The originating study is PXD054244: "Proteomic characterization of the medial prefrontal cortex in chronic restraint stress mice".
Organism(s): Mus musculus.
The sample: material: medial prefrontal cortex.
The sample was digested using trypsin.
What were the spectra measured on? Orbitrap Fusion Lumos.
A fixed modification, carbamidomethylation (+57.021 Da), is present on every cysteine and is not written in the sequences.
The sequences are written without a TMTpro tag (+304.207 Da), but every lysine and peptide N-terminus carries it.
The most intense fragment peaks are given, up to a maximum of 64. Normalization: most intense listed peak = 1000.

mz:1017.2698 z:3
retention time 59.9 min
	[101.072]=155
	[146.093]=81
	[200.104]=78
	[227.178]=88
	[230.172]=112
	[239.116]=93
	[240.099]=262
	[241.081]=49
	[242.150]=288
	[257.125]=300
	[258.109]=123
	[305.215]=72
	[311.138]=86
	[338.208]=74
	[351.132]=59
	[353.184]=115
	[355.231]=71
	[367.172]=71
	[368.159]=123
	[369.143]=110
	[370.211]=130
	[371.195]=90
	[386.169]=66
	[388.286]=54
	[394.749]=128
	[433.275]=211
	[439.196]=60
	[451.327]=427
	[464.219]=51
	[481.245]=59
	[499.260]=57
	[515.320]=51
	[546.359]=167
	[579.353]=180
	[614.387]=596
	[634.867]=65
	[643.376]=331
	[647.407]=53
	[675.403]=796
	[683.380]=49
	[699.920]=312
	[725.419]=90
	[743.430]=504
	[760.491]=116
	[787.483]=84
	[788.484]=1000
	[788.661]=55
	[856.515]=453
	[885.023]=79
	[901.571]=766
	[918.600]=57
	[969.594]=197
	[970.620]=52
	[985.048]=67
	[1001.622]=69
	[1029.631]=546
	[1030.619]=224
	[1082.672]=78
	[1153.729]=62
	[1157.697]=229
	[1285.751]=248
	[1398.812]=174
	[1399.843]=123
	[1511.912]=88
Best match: QLEILQQQLLQEQALLLEYK [99%]
PTMs: only the fixed ones; Molecular formula: C127[13C]14H235N29[15N]4O40; Share of listed intensity explained: 73%; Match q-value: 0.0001; Species: Mus musculus; Observed mass: 3048.788 Da; Residues the ladder does not order: Q11-Q13
Fragment annotation: b4 788.484; b3 675.403; b5 901.571; y2 614.387; b6 1029.631; y3 743.430; y4 856.515; y1 451.327; internal QQ 257.125; internal LQ 242.150; internal QE-H2O 240.099; b8 1285.751; b7 1157.697; b1 433.275; y5 969.594; b2 546.359; imm Q 101.072; internal LQQ 370.211; internal QE 258.109; internal QEQ-H2O 368.159; a4 760.491; internal LQE-H2O 353.184; y3-H2O 725.419; internal LQE 371.195; internal IL 227.178; b10 1511.912; internal QA 200.104; y6 1082.672; tag ion 305.215; internal QEQ 386.169; y7 1153.729; a3 647.407